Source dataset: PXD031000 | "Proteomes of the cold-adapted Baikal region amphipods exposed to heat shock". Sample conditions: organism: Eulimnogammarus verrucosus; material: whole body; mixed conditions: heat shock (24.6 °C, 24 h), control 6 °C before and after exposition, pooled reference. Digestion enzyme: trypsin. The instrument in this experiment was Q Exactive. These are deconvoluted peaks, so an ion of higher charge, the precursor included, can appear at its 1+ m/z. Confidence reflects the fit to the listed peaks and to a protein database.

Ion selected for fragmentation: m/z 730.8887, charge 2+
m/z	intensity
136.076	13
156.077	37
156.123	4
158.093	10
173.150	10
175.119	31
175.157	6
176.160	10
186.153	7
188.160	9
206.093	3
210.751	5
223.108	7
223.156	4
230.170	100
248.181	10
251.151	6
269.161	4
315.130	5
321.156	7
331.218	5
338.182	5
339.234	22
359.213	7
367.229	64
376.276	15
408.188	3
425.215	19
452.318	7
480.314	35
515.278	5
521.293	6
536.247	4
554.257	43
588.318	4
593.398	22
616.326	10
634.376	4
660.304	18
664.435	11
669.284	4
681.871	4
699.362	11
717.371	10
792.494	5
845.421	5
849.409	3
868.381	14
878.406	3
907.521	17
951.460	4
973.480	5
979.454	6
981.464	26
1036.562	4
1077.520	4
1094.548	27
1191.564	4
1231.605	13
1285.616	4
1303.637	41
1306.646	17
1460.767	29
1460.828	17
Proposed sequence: (+229.16)-HIIAQDESYR (prob. 99%)
PTMs: a TMT 6/10/11-plex tag on the N-terminus; Monoisotopic mass: 1459.7622 Da; Precursor mass error: +0.4 ppm; Share of listed intensity explained: 61%; Backbone bonds with an ion: 9 of 9; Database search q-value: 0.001; Order not fixed by the main ion series: none
Assignments: 175.119 y1 +R; 338.182 y2 +Y; 425.215 y3 +S; 554.257 y4 +E; 669.284 y5 +D; 868.381 y7 +AQ; 981.464 y8 +I; 1094.548 y9 +I; 367.229 b1 +(+229.16)-H; 480.314 b2 +I; 593.398 b3 +I; 664.435 b4 +A; 792.494 b5 +Q; 907.521 b6 +D; 1036.562 b7 +E; 158.093 y1-NH3; 321.156 y2-NH3; 408.188 y3-NH3; 536.247 y4-H2O; 1077.520 y9-NH3; 339.234 a1; 452.318 a2; 1460.767 parent; 315.130 int(AQD); 136.076 imm Y; 230.170 intact tag